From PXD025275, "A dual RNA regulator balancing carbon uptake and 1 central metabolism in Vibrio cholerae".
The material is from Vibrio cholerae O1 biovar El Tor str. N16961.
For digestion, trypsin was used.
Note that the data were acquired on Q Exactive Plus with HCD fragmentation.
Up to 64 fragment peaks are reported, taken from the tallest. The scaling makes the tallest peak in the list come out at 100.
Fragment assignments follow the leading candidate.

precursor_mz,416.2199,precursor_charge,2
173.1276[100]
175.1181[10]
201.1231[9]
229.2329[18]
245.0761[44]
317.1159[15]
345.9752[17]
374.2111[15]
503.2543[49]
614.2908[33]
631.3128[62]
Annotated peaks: a2 (173.1276) | y1 (175.1181) | b2 (201.1231) | y3 (374.2111) | y4 (503.2543) | y5-NH3 (614.2908) | y5 (631.3128)
Peptide call: SLQEAQR (99%)
Molecular formula: C33H58N12O13
Monoisotopic mass: 830.4246 Da
Bond coverage: 4 of 6
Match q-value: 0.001
From protein: Hemin ABC transporter, periplasmic hemin-binding protein HutB (VC_A0913, Q9KL36)
Protein positions: 264-270
Neutral mass: 830.425 Da
Residues whose order the peaks leave open: S1-L2, A5-Q6